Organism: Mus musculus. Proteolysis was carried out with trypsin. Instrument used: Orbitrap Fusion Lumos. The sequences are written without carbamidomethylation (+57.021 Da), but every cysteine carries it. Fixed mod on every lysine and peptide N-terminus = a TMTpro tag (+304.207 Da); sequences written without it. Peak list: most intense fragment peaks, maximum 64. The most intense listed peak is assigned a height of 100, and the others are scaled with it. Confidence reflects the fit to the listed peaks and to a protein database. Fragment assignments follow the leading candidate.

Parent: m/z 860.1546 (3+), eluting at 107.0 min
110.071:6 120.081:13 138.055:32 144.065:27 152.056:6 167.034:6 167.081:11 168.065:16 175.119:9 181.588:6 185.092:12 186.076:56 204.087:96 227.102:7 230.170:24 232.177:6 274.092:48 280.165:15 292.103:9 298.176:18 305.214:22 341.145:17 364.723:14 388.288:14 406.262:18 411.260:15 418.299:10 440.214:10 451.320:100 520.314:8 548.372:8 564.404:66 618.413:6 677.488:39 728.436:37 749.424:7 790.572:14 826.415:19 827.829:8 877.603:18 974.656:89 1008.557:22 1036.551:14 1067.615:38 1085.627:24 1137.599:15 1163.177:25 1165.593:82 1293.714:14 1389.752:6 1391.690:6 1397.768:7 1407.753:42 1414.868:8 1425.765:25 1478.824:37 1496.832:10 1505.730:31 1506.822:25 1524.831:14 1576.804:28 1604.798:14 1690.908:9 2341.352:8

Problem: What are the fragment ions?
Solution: 451.320 [y1 +K], 564.404 [y2 +L], 677.488 [y3 +L], 790.572 [y4 +L], 877.603 [y5 +S], 974.656 [y6 +P], 406.262 [b1 +T], 826.415 [b4 +PRS[+79.9663]], 1036.551 [b6 +PL], 1165.593 [b7 +E], 1391.690 [b9 +PE], 1505.730 [b10 +N], 1604.798 [b11 +V], 728.436 [b4-H3PO4], 364.723 [b4-H3PO4++], 1067.615 [b7-H3PO4], 1293.714 [b9-H3PO4], 1407.753 [b10-H3PO4], 1506.822 [b11-H3PO4], 1690.908 [b13-H3PO4], 1008.557 [a6], 1137.599 [a7], 1576.804 [a11], 167.081 [internal PS-H2O], 185.092 [internal PS], 227.102 [internal EP], 280.165 [internal PSL-H2O], 298.176 [internal PSL], 341.145 [internal PEN], 411.260 [internal PSLL], 440.214 [internal PENV], 305.214 [intact tag]

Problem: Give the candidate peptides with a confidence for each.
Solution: {"TPRS[+79.9663]PLEPENVPSLLLK": "99%"}

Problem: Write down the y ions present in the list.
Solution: y1, y2, y3, y4, y5 and y6.

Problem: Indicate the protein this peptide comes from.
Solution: Terminal uridylyltransferase 4 (Tut4, B2RX14), residues 173 to 189.

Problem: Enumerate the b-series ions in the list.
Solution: b1, b4, b6, b7, b9, b10 and b11.

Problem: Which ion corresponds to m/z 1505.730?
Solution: m/z 1505.730 corresponds to b10, i.e. the first 10 residues (TPRSPLEPEN), charge 1+.